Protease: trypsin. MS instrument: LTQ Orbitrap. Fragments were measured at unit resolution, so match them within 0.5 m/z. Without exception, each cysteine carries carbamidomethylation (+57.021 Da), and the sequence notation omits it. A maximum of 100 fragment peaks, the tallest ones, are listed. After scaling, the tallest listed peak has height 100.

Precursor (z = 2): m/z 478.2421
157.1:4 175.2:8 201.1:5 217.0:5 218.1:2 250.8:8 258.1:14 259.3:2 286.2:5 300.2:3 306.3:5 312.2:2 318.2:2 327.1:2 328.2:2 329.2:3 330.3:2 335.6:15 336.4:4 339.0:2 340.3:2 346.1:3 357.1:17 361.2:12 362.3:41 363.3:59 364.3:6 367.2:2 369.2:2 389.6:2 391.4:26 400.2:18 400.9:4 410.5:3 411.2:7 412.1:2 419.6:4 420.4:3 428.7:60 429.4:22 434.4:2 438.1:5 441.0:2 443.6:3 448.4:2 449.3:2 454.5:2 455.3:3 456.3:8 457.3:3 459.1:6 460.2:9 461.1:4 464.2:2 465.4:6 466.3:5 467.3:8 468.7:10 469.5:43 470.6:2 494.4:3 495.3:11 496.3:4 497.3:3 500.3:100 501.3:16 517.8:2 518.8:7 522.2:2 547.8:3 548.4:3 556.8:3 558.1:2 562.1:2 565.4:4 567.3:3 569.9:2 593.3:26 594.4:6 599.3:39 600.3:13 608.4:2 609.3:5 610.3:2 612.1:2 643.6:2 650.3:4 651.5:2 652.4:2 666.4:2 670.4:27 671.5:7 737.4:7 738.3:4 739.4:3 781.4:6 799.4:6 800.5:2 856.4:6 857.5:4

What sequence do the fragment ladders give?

Precursor neutral mass is 954.470 Da (m/z 478.2421, charge state 2+).

The y-ion series, read from the C-terminus, with a start of 19.018 (water plus a proton):
y1 175.2: +156.2 = R
y2 306.3: +131.1 = M
y3 363.3: +57.0 = G
y4 500.3: +137.0 = H
y5 599.3: +99.0 = V
y6 670.4: +71.1 = A
y7 799.4: +129.0 = E
y8 856.4: +57.0 = G
From the final y ion to the full peptide (MH+): 99.1 = V

The b series goes from the N-terminus, and its starting value is a proton (1.007):
b? 286.2: +285.2 = a gap consistent with E + R, or V + W
b? 357.1: +70.9 = A
b? 456.3: +99.2 = V
b? 593.3: +137.0 = H
b? 650.3: +57.0 = G
Remaining mass between the last b ion and MH+ - H2O: 287.2 = a gap consistent with M + R, or T + W

The matched peptide is VGEAVHGMR, calculated mass 954.471 Da.

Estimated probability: 99%
What each peak is: 175.2 = y1 | 250.8 = y4²⁺ | 258.1 = a3 | 286.2 = b3 | 306.3 = y2 | 335.6 = y6²⁺ | 346.1 = y3-NH3 | 357.1 = b4 | 363.3 = y3 | 364.3 = y3+i | 391.4 = b8²⁺ or y7-H2O²⁺ | 400.2 = y7²⁺ | 428.7 = y8²⁺ | 456.3 = b5 | 457.3 = b5+i | 469.5 = p-H2O²⁺ | 500.3 = y4 | 501.3 = y4+i | 565.4 = a6 | 593.3 = b6 | 594.4 = b6+i | 599.3 = y5 | 600.3 = y5+i | 650.3 = b7 | 651.5 = b7+i | 670.4 = y6 | 671.5 = y6+i | 799.4 = y7 | 800.5 = y7+i | 856.4 = y8 | 857.5 = y8+i